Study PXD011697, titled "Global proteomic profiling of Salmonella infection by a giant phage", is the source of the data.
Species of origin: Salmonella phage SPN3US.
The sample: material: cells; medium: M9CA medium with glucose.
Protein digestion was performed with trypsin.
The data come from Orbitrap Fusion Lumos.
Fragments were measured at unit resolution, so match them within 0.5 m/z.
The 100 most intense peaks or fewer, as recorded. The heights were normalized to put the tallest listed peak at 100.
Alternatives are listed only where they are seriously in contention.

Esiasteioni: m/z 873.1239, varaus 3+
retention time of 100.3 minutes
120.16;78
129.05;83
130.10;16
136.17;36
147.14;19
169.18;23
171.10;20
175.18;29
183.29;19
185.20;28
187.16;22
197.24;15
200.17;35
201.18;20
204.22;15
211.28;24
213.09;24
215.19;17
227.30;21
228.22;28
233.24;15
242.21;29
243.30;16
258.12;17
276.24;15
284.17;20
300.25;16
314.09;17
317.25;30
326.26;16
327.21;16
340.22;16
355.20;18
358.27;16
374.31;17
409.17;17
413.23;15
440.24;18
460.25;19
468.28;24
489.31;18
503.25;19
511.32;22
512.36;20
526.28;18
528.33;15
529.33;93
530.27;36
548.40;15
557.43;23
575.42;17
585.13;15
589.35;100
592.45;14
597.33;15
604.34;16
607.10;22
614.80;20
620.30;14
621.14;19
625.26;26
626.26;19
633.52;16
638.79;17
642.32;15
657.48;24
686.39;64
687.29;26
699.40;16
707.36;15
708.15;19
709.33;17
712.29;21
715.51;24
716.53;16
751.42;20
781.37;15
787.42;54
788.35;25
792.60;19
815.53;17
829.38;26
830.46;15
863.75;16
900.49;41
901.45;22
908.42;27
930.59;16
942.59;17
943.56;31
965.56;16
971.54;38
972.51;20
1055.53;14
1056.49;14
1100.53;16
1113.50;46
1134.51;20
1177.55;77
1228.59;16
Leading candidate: LKPGEALSFIDGLVPDTLM[Oxidation]DDAKR [almost certain]
PTMs: oxidation on M19
Explained intensity: 20%
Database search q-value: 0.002
Order taken from the database: L1-K2, P3-L7, S8-F9, D11-G12, L13-V14, P15-D16, T17-L18, A22-K23
Peak annotations: 120.16 imm. F; 175.18 y1; 242.21 b2; 355.20 b7 2+; 374.31 y3; 489.31 y4; 589.35 y10 2+; 604.34 y5; 614.80 b12 2+; 751.42 y6; 781.37 y14 2+; 943.56 b9; 965.56 y8; 1177.55 y10; 1228.59 b12